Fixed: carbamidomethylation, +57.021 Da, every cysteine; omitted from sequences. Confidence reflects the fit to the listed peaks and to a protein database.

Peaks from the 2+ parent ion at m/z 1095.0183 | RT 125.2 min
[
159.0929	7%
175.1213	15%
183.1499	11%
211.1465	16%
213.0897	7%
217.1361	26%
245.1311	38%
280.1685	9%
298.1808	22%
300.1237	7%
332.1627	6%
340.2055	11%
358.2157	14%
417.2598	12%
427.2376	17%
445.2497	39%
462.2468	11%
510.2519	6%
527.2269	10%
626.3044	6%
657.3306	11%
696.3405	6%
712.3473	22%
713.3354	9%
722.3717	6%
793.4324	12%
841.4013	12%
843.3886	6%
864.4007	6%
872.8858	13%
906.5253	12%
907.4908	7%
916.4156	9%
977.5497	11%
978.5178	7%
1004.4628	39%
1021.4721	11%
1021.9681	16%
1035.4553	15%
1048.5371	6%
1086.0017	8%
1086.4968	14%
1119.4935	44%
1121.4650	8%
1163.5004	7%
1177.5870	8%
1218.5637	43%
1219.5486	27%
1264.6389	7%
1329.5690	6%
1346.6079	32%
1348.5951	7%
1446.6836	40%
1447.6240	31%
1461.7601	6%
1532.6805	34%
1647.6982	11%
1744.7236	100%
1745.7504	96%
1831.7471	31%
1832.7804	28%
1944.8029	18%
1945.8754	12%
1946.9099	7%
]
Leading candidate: FPLSPDWQVDYESYTWR
Match confidence: 0.99
Modifications: none | Chemical formula: C104H137N23O30 | Calculated monoisotopic mass: 2187.9902 Da | Bond coverage: 14 of 16 | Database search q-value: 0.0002 | Protein match: Elongation factor 1-gamma (EEF1G, P26641) | Residues: 384-400 | Protein's organism: Homo sapiens | Cleavage: one end was not made by the enzyme
Ions assigned: 1119.4935 is y8+, 1218.5637 is y9+, 445.2497 is b4+, 1004.4628 is y7+, 245.1311 is b2+, 1532.6805 is y11+, 1346.6079 is y10+, 217.1361 is a2+, 712.3473 is y5+, 298.1808 is internal PLS, 427.2376 is b4-H2O+, 1021.9681 is y16++ 13C, 211.1465 is internal PL, 175.1213 is y1+, 358.2157 is b3+, 1086.4968 is precursor-NH3++, 872.8858 is y13++, 841.4013 is y6+, 340.2055 is b3-H2O+, 1021.4721 is y16++, 1647.6982 is y12+, 462.2468 is y3+, 657.3306 is b6+, 183.1499 is internal PL-CO, 527.2269 is internal PDWQ, 916.4156 is y14++, 280.1685 is internal PLS-H2O, 1086.0017 is precursor-H2O++, 213.0897 is internal PD, 300.1237 is internal SPD, 1348.5951 is b11+, 159.0929 is imm. W, 1329.5690 is y10-NH3+, 696.3405 is internal PLSPDW, 843.3886 is b7+

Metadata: Source species: Homo sapiens. The sample: strain: HK-2; material: cells. Digestion enzyme: trypsin. MS instrument: Q Exactive | fragmentation: HCD.